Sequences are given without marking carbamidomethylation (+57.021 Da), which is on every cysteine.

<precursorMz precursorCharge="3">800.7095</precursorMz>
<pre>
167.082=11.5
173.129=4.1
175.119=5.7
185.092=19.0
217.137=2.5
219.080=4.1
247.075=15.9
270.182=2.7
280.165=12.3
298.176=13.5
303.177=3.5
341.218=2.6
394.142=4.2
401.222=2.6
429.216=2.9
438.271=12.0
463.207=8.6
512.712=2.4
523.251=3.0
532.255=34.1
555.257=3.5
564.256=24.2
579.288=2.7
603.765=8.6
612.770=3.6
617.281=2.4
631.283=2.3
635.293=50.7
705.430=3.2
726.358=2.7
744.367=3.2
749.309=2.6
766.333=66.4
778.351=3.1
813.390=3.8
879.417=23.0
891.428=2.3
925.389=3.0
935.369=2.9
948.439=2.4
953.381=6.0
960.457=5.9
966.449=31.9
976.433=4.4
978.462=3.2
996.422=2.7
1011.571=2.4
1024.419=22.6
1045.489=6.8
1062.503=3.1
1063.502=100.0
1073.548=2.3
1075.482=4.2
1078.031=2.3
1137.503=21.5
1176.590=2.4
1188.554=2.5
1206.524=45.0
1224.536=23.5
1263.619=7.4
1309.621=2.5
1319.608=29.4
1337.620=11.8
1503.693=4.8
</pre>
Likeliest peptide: MDFSFTSHAISIPSIMATCQR
How sure: near certain
Mods: only the fixed ones
Theoretical neutral mass: 2399.1072 Da
Error: -0.2 ppm
Share of listed intensity explained: 89%
Bond coverage: 15 of 20
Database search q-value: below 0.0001
Protein match: Hydrogenase maturation protease (hoxW, Q79IP0)
Position in protein: 97-117
Taxon: Cupriavidus necator
Measured neutral mass: 2399.107 Da
Matched peaks:
mz,ion
1063.50,y9
766.33,y6
635.29,y5
1206.52,b11-H2O
532.26,y9^2+
966.45,y8
1319.61,b12-H2O
564.26,y4
1224.54,b11
879.42,y7
1024.42,b9
1137.50,b10
185.09,int. PS
247.08,b2
298.18,int. SIP
280.17,int. SIP-H2O
1337.62,b12
167.08,int. PS-H2O
603.77,b11-H2O^2+
463.21,y3
1263.62,y11
1045.49,y9-H2O
953.38,b8
960.46,b18-H2O^2+
175.12,y1
1503.69,b14-H2O
394.14,b3
219.08,a2
612.77,b11^2+
303.18,y2
925.39,a8
523.25,y9-H2O^2+
429.22,int. PSIM
935.37,b8-H2O
996.42,a9
749.31,y6-NH3
1309.62,a12
617.28,y5-H2O
1176.59,y10
512.71,b9^2+
948.44,y8-H2O

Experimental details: Taxon: Cupriavidus necator H16. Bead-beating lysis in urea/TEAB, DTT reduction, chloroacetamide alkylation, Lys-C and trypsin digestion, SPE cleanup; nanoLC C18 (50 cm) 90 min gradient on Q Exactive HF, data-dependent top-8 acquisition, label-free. Sample conditions: strain: H16 (DSM 428); genome: GCA_000009285.2; material: whole cells; setting: chemostat steady state; medium: minimal medium, ammonium limitation (fructose carbon source); dilution rate: 0.20 per hour. Proteins were digested with trypsin. Instrument: Q Exactive HF; fragmentation: HCD.